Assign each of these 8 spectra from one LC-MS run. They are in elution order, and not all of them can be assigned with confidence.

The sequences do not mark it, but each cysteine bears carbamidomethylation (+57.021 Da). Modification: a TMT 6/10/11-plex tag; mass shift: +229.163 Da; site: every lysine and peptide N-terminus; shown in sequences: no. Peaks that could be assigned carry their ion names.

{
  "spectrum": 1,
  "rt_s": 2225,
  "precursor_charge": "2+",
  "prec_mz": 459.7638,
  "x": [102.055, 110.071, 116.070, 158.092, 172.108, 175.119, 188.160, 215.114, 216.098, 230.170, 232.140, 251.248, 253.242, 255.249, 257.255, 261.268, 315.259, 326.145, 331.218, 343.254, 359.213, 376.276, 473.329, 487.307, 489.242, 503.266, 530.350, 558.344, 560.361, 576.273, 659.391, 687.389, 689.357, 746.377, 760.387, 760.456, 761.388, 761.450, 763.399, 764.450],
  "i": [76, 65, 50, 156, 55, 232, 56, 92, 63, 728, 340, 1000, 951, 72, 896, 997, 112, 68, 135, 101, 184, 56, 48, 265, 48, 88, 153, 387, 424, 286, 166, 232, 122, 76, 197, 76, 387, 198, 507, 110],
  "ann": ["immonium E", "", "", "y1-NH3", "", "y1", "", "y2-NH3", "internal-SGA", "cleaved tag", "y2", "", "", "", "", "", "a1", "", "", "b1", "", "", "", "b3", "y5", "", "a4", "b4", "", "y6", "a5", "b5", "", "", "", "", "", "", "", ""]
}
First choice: LSGAEGR
ID confidence: 0.90

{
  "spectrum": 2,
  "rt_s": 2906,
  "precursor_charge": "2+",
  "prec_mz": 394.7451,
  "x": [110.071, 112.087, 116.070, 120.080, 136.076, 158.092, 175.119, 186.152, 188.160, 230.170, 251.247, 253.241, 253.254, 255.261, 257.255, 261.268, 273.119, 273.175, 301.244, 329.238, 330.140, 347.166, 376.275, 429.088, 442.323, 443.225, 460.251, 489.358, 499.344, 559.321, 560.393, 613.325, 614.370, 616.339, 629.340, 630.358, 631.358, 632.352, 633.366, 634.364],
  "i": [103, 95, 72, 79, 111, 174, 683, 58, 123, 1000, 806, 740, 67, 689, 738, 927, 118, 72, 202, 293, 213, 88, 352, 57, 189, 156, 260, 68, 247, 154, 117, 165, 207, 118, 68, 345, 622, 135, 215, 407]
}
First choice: unassigned

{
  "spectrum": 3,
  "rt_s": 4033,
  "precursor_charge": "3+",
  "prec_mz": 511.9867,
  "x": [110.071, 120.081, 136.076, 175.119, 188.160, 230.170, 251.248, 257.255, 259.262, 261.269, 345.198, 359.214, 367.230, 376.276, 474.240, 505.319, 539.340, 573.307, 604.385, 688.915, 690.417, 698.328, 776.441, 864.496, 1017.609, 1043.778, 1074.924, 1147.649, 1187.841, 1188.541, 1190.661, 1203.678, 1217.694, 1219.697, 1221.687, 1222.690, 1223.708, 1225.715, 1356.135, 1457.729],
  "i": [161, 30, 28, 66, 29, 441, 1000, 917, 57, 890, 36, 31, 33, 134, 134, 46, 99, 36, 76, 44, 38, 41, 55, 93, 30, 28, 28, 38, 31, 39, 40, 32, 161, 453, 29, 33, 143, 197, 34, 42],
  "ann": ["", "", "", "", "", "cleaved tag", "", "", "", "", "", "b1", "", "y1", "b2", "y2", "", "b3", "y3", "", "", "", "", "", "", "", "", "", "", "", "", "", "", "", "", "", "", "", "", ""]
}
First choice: EDVKVEK
ID confidence: 0.85

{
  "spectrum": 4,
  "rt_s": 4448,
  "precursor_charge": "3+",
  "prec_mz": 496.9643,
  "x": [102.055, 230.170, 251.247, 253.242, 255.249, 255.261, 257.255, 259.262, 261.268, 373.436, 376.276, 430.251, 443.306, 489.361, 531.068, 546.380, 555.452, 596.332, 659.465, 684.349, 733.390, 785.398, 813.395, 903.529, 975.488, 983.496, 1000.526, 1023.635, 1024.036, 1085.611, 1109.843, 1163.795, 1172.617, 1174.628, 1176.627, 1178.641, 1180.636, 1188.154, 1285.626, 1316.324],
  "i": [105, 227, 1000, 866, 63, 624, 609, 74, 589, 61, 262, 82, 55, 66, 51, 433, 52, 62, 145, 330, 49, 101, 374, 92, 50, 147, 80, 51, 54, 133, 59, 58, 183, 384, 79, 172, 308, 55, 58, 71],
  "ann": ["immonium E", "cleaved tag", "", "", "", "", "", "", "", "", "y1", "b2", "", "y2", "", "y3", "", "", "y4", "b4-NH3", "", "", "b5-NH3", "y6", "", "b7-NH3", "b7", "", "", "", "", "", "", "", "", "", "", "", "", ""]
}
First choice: AERDELGIK
ID confidence: 0.95

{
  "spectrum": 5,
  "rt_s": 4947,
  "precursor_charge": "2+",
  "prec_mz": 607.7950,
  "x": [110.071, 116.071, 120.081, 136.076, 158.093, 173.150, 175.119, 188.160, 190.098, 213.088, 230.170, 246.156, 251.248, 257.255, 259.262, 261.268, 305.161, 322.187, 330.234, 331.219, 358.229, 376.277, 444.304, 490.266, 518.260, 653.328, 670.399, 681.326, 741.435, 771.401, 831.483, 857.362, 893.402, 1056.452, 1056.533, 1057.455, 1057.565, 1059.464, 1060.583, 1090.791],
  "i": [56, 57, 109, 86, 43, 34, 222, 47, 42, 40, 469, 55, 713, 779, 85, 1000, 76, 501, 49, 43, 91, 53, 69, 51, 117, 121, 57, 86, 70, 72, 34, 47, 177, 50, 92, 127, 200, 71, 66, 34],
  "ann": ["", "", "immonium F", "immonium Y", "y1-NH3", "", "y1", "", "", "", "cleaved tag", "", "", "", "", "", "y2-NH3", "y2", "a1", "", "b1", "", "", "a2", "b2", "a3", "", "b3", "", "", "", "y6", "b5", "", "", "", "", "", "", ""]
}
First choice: QCYPDFR
ID confidence: 0.65

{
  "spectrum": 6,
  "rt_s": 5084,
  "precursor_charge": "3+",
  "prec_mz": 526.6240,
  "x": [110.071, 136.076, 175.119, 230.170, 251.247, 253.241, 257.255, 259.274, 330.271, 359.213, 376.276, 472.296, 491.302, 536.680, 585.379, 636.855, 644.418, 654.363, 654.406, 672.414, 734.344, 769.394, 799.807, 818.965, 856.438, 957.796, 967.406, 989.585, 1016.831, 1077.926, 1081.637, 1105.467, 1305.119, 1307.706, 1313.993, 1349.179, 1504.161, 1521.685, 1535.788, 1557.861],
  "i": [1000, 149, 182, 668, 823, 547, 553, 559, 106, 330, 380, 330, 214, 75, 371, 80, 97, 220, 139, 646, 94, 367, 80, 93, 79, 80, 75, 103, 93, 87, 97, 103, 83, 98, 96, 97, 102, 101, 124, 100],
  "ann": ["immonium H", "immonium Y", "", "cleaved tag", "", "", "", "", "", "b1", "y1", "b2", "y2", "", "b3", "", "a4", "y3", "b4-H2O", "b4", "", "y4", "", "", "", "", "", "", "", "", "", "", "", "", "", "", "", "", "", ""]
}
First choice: EILSHDYDK
ID confidence: 0.99

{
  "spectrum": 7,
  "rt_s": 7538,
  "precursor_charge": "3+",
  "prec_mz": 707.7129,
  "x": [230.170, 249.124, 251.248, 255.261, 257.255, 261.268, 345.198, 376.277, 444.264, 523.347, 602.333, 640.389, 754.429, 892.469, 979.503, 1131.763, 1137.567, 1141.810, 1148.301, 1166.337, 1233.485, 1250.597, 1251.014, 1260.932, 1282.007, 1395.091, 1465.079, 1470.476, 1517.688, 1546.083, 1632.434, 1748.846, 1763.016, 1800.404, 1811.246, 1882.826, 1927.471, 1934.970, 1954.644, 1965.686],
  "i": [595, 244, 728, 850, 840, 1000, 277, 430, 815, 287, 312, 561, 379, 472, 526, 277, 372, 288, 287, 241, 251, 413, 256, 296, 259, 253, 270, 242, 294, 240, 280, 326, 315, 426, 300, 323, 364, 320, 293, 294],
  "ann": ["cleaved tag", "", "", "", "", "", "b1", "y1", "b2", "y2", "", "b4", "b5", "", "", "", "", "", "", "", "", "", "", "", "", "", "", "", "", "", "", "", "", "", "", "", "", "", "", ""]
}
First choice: DVPVNTIDNQDGTFK
ID confidence: 0.90

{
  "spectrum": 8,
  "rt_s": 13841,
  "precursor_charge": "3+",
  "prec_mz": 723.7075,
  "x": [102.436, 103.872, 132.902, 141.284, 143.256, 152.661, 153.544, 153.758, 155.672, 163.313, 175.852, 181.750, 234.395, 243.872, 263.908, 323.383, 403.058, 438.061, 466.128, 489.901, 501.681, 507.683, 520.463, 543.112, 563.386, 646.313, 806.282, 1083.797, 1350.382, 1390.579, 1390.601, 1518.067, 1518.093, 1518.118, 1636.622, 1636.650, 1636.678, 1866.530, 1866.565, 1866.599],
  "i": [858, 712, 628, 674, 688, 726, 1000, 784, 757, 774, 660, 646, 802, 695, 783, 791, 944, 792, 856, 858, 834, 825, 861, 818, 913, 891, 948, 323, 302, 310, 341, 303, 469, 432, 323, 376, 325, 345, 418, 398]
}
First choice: unidentified

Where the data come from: Sample source (organism): Mytilus galloprovincialis. Sample conditions: run type: fraction series; material: gills; mixed conditions: control, solvent control (acetone) and TDCPP 10 µg/L at 7 and 28 days; extract: high pH reversed-phase peptide fraction; fraction: fraction 3. Digested with trypsin. Measurements were performed with LTQ Orbitrap Elite as the instrument.